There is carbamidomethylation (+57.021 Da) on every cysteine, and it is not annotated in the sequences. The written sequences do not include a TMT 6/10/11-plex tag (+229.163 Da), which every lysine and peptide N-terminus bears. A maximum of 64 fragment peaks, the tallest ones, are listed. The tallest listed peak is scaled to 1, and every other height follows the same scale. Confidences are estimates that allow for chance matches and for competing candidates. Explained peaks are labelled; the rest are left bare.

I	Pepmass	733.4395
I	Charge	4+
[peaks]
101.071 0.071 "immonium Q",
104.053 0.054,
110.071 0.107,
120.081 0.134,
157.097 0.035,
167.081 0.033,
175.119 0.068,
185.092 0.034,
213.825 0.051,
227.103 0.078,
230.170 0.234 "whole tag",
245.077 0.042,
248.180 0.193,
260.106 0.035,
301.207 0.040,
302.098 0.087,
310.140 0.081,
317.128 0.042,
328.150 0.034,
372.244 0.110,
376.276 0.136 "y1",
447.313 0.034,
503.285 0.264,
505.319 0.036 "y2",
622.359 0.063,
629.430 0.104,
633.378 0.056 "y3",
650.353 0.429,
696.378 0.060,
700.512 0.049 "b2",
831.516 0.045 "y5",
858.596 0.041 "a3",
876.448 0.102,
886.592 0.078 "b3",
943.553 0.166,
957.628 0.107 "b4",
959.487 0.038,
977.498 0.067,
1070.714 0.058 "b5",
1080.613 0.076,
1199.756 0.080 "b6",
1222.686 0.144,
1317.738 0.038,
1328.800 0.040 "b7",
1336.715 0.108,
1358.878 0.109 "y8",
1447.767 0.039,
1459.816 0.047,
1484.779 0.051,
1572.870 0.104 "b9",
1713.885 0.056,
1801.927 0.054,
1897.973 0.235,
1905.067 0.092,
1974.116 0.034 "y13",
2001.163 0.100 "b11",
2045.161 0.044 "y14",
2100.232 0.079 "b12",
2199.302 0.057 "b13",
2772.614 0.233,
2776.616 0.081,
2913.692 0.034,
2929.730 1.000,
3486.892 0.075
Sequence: KIWALEEEN[+0.9840]AKVVVQEK [98%]
PTMs: deamidation on N9 | Elemental formula: C123[13C]16H228N26[15N]4O37 | Mass error: -0.4 ppm | Explained intensity: 24% | Cleavages seen: 13 of 16 | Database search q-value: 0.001 | Protein: Periplakin (PPL, O60437) | Neutral mass: 2929.729 Da

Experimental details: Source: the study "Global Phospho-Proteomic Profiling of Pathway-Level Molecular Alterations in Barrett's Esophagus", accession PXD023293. Sample species: Homo sapiens. Sample conditions: material: esophageal biopsy; multiplexed: Barrett's esophagus, paired adjacent normal and non-Barrett's control biopsies. Proteolysis: trypsin. Recorded on Q Exactive HF-X. The software merged each recognised isotope cluster into one peak at charge 1.